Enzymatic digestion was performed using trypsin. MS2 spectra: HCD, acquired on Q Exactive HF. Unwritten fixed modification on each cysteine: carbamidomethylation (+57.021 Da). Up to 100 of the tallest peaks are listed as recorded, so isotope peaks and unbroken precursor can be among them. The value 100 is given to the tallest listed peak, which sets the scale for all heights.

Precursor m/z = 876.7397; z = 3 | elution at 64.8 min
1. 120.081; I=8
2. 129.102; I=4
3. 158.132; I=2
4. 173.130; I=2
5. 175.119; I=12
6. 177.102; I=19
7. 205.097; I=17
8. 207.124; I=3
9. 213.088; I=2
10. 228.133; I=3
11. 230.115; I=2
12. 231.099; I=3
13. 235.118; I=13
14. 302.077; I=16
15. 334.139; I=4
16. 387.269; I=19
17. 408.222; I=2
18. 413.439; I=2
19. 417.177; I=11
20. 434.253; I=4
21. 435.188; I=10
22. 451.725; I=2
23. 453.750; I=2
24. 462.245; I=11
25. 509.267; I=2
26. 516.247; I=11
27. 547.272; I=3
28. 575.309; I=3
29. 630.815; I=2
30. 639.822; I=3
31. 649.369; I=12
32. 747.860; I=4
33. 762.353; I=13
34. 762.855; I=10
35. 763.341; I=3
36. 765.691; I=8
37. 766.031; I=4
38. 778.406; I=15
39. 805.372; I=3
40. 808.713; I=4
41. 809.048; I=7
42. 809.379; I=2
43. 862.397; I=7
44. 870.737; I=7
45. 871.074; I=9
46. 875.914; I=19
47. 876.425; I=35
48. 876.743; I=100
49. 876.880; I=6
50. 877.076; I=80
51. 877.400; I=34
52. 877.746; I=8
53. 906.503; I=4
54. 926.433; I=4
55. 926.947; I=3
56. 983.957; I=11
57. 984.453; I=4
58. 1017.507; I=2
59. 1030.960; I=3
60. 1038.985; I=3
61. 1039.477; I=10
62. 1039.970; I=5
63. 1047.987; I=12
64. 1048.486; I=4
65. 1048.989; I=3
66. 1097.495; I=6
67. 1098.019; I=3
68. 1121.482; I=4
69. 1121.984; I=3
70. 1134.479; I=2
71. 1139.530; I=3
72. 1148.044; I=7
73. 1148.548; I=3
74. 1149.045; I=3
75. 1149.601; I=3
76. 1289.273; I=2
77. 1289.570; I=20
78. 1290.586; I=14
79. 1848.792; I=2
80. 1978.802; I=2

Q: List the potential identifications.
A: GFETVQDKNDSEENEKEFDIVR
Confidence: 99%

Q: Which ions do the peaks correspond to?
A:
imm(F) 120.081
y1 175.119
a2 177.102
b2 205.097
int(ET-18) 213.088
int(VQ) 228.133
int(ET) 231.099
b3 334.139
y3 387.269
b4-18 417.177
b4 435.188
y7^2 453.750
y8-18^2 509.267
b5-18 516.247
y9^2 575.309
y10-18^2 630.815
y10^2 639.822
y5 649.369
y12^2 747.860
y6 778.406
y13^2 805.372
y20^3 808.713
y20^3 isotope 809.048
y20^3 2nd isotope 809.379
y14^2 862.397
p-18^3 870.737
p-18^3 isotope 871.074
p^3 876.743
p^3 isotope 877.076
y7 906.503
y15^2 926.433
y16^2 983.957
y16^2 isotope 984.453
y17-18^2 1038.985
y17-17^2 1039.477
y17-17^2 isotope 1039.970
y17^2 1047.987
y17^2 isotope 1048.486
y17^2 2nd isotope 1048.989
b19^2 1121.482
b19^2 isotope 1121.984
y19-17^2 1139.530
y19^2 1148.044
y19^2 isotope 1148.548
y19^2 2nd isotope 1149.045
y9 1149.601